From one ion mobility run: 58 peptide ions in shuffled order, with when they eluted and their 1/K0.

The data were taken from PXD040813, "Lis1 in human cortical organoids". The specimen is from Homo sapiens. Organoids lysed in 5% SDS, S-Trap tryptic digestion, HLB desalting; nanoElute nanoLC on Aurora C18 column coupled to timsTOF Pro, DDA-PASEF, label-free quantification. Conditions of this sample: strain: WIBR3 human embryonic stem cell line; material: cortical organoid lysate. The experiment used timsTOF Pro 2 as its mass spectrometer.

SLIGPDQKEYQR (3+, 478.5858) RT 21.0 min; 1/K0 = 0.735
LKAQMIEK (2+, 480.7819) RT 11.1 min; 1/K0 = 0.802
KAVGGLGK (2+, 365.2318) RT 2.8 min; 1/K0 = 0.714
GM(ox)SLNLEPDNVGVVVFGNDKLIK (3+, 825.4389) RT 70.2 min; 1/K0 = 1.046
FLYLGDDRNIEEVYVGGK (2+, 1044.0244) RT 61.4 min; 1/K0 = 1.201
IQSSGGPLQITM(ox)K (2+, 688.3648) RT 31.0 min; 1/K0 = 0.933
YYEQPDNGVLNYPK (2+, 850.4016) RT 42.8 min; 1/K0 = 1.041
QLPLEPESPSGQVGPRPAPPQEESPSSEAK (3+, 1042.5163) RT 44.4 min; 1/K0 = 1.057
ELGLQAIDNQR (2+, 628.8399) RT 40.3 min; 1/K0 = 0.919
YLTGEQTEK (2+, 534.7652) RT 9.4 min; 1/K0 = 0.833
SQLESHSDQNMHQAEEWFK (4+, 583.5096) RT 40.3 min; 1/K0 = 0.861
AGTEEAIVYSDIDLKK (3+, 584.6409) RT 44.9 min; 1/K0 = 0.843
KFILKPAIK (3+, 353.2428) RT 25.3 min; 1/K0 = 0.706
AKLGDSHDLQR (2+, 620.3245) RT 7.3 min; 1/K0 = 0.898
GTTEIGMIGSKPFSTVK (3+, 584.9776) RT 45.4 min; 1/K0 = 0.846
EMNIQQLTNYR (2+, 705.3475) RT 49.0 min; 1/K0 = 0.951
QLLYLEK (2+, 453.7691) RT 37.3 min; 1/K0 = 0.775
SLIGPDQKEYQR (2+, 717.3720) RT 21.0 min; 1/K0 = 0.955
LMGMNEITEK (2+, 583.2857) RT 38.8 min; 1/K0 = 0.862
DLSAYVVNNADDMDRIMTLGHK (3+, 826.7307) RT 69.6 min; 1/K0 = 1.015
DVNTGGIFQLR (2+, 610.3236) RT 56.0 min; 1/K0 = 0.869
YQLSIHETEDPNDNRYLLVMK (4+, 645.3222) RT 55.0 min; 1/K0 = 0.905
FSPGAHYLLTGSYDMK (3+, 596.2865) RT 49.9 min; 1/K0 = 0.821
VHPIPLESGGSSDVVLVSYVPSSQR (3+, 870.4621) RT 60.6 min; 1/K0 = 0.948
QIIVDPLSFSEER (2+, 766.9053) RT 64.4 min; 1/K0 = 0.994
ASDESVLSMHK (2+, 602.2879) RT 17.7 min; 1/K0 = 0.885
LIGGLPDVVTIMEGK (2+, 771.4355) RT 81.9 min; 1/K0 = 0.991
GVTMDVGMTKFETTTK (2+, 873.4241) RT 43.7 min; 1/K0 = 1.138
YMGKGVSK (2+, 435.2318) RT 3.6 min; 1/K0 = 0.776
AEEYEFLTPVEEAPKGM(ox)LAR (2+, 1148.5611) RT 55.6 min; 1/K0 = 1.199
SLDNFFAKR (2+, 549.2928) RT 35.2 min; 1/K0 = 0.861
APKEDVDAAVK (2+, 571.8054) RT 10.0 min; 1/K0 = 0.874
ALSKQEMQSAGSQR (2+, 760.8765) RT 8.5 min; 1/K0 = 0.980
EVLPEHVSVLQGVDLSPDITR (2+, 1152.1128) RT 66.4 min; 1/K0 = 1.211
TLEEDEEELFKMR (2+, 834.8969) RT 56.2 min; 1/K0 = 1.061
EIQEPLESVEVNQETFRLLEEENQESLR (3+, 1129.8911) RT 74.2 min; 1/K0 = 1.075
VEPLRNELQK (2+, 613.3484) RT 17.6 min; 1/K0 = 0.884
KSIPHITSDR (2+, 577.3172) RT 8.4 min; 1/K0 = 0.870
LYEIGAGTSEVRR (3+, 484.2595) RT 27.2 min; 1/K0 = 0.791
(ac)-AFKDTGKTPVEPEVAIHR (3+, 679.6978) RT 38.9 min; 1/K0 = 0.933
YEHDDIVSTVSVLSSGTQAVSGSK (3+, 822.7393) RT 59.1 min; 1/K0 = 1.040
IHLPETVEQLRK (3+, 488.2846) RT 35.7 min; 1/K0 = 0.764
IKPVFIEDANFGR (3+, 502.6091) RT 49.9 min; 1/K0 = 0.774
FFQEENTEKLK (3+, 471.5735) RT 24.0 min; 1/K0 = 0.741
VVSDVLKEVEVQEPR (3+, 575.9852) RT 51.0 min; 1/K0 = 0.828
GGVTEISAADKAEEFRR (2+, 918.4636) RT 29.6 min; 1/K0 = 1.107
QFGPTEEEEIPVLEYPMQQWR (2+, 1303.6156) RT 80.7 min; 1/K0 = 1.248
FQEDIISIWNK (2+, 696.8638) RT 64.6 min; 1/K0 = 0.951
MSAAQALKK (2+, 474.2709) RT 7.9 min; 1/K0 = 0.828
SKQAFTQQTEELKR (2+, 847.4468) RT 13.3 min; 1/K0 = 1.039
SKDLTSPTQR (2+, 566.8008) RT 4.3 min; 1/K0 = 0.860
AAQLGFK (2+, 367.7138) RT 16.6 min; 1/K0 = 0.678
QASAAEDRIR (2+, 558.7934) RT 4.2 min; 1/K0 = 0.875
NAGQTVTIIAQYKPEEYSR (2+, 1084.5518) RT 46.0 min; 1/K0 = 1.205
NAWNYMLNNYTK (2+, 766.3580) RT 54.8 min; 1/K0 = 0.991
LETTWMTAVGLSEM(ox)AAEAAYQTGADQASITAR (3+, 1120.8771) RT 101.0 min; 1/K0 = 1.083
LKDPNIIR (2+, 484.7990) RT 17.3 min; 1/K0 = 0.829
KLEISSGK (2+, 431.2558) RT 5.6 min; 1/K0 = 0.766